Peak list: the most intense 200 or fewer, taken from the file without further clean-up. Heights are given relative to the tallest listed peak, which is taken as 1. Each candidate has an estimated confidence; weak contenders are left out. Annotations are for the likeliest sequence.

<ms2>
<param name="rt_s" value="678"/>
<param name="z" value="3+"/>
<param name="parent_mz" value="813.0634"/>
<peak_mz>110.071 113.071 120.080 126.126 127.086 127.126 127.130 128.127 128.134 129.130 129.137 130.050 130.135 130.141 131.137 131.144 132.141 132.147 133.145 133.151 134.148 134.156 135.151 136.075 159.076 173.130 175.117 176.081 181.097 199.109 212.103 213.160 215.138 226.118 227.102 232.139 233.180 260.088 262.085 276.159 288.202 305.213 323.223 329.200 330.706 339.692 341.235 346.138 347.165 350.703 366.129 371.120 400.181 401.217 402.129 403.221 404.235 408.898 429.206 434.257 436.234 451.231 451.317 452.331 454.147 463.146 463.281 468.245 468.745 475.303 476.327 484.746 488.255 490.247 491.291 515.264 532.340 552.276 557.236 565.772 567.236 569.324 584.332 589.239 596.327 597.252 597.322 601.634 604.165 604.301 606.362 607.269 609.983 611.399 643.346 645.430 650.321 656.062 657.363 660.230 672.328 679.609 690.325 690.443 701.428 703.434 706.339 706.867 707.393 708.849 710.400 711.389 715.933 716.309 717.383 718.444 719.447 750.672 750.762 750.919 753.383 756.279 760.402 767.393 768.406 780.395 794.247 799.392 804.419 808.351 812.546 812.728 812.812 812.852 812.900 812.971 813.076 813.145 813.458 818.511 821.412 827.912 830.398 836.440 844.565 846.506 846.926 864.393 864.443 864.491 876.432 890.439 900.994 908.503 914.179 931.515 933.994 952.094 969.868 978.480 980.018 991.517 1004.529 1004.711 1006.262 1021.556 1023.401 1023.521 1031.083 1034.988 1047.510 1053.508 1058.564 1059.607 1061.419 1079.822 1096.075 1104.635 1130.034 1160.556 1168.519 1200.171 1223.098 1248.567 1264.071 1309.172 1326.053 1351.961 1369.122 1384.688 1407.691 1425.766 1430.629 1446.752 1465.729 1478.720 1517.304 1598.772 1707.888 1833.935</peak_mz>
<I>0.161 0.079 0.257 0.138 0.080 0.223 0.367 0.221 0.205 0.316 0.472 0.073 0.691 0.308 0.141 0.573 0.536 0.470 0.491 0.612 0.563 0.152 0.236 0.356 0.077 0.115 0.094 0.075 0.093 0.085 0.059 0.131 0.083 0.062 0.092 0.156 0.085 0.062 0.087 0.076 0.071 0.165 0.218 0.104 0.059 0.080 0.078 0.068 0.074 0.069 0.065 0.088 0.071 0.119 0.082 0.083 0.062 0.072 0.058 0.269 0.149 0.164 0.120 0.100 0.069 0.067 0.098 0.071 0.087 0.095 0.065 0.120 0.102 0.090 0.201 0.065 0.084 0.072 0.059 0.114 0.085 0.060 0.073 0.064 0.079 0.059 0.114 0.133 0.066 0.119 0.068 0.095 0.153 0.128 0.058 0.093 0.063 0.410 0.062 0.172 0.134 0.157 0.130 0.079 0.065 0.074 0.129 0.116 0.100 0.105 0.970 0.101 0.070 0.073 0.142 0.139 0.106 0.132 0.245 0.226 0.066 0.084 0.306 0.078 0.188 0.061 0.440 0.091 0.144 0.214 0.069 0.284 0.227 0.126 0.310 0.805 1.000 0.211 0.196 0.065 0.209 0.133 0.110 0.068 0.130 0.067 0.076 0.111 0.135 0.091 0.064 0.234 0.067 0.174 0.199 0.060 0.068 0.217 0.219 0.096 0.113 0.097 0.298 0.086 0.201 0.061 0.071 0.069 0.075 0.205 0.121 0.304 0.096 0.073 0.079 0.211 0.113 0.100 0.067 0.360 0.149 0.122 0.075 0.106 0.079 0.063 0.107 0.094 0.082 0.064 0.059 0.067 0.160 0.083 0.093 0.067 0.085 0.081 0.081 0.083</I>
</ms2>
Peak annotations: y1 +R (175.117), y2 +G (232.139), y3 +D (347.165), y6 +SAV (604.301), y9 +SAQ (890.439), y10 +Y (1053.508), y11 +N[Deamidated] (1168.519), y13 +FD (1430.629), y16^2 +PTV (864.393), b1 +[TMTpro]-E (434.257), b2 +Y (597.322), b3 +I (710.400), b5 +PT (908.503), b9 (1384.688), y4-NH3 (429.206), a2 (569.324), internal N[Deamidated]YS (366.129), immonium F (120.080), immonium Y (136.075), whole tag (305.213), reporter ion (126.126), reporter ion (127.126), reporter ion (127.130), reporter ion (128.127), reporter ion (128.134), reporter ion (129.130), reporter ion (129.137), reporter ion (130.135), reporter ion (130.141), reporter ion (131.137), reporter ion (131.144), reporter ion (132.141), reporter ion (132.147), reporter ion (133.145), reporter ion (133.151), reporter ion (134.148), reporter ion (134.156), reporter ion (135.151)
Best candidate: [TMTpro]-EYIPTVFDN[Deamidated]YSAQSAVDGR
Probability correct: 0.98
Chemical formula: C102[13C]7H162N24[15N]2O37; Calculated monoisotopic mass: 2436.1770 Da; Precursor error: -3.5 ppm; Share of listed intensity explained: 35%; Bond coverage: 12 of 18; Protein: Rho-related GTP-binding protein RhoG (RHOG, P84095); Residues: 31-49; Observed mass: 2436.168 Da; Order not fixed by the main ion series: P4-T5, F7-D8, S11-Q13, S14-V16

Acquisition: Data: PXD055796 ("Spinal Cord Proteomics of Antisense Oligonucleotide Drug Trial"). The material is from Homo sapiens. Conditions of this sample: run type: fraction series; material: spinal cord tissue; extract: high-pH reversed-phase peptide fraction; fraction: 62. The sample was digested using trypsin. For these measurements the instrument was Orbitrap Astral and fragmentation was done by HCD.